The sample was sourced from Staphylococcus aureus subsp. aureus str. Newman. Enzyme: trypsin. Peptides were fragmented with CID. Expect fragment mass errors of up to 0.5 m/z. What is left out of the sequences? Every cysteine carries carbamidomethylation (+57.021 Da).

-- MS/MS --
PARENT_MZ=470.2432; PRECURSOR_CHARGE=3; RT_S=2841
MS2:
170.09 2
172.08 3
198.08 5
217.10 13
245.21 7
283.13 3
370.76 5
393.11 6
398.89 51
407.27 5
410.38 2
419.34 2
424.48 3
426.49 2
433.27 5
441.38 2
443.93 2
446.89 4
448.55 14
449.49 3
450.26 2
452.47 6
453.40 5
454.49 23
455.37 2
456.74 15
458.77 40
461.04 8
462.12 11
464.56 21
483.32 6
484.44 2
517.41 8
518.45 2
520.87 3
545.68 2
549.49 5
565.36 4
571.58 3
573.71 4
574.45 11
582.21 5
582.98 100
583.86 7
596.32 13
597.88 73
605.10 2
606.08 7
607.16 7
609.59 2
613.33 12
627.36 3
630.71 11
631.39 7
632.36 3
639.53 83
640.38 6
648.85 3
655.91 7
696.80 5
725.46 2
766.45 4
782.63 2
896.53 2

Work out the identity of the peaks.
{"483.32": "y4", "596.32": "y5 +I", "725.46": "y6 +E", "896.53": "y8 +NG", "448.55": "y8²⁺", "517.41": "y9²⁺ +H", "582.98": "y10²⁺ +M", "639.53": "y11²⁺ +L", "245.21": "b2 +ML", "627.36": "b5 +MHN", "407.27": "b7²⁺ +GE", "520.87": "b9²⁺ +IN", "217.10": "a2", "630.71": "y11-H2O²⁺ or y11-NH3²⁺", "464.56": "prec-H2O³⁺", "484.44": "y4 M+1"}

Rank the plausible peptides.
MLMHNGEINTIK(+8.01)
Est. probability: 0.99
Other candidates: none close

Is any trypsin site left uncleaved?
The peptide contains none.

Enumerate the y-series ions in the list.
y4, y5, y6, y8, y9, y10 and y11.

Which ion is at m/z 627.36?
Ion: b5. m/z: 627.36. Corresponds to the first 5 residues (MLMHN), charge 1+.

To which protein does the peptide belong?
Glutamate synthase, large subunit (gltB, A0A0H3KEH4), residues 239 to 250.